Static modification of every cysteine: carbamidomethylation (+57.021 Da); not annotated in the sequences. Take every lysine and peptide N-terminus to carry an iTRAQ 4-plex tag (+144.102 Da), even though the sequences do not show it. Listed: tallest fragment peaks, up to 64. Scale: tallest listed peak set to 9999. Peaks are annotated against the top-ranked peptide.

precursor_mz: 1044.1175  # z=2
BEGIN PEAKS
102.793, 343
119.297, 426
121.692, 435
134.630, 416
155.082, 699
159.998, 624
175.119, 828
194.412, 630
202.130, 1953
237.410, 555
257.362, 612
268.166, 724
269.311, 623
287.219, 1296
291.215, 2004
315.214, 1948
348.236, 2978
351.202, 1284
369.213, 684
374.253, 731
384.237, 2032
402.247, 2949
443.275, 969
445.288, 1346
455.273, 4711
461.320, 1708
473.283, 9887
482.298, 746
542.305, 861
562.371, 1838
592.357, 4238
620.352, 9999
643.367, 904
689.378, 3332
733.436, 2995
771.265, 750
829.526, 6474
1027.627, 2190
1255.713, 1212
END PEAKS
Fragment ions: internal PG at 155.08, b1 at 202.13, internal PGL at 268.17, a2 at 287.22, y1 at 291.22, b2 at 315.21, y2 at 348.24, internal TPGL at 369.21, a3 at 374.25, b3-18 at 384.24, b3 at 402.25, a4 at 445.29, b4-18 at 455.27, y3 at 461.32, b4 at 473.28, internal PGLTL at 482.30, y4 at 562.37, a5 at 592.36, b5 at 620.35, b6 at 733.44, y7 at 829.53, y9 at 1027.63, y11 at 1255.71
Putative peptide: GISAFLVPMPTPGLTLGK
Chance of being right: 0.90
Alternatives: none
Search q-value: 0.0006; Protein: Short-chain specific acyl-CoA dehydrogenase, mitochondrial (Acads, Q07417); Protein positions: 209-226; Order taken from the database: P8-M9, P10-T11, P12-L14

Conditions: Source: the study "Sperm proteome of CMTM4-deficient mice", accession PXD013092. The sample derives from Mus musculus. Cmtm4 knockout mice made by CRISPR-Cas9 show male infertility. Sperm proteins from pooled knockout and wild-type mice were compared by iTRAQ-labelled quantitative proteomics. Sample details: material: sperm; itraq mix: Cmtm4 knockout and wild type. The protease used was trypsin. Acquired on Q Exactive.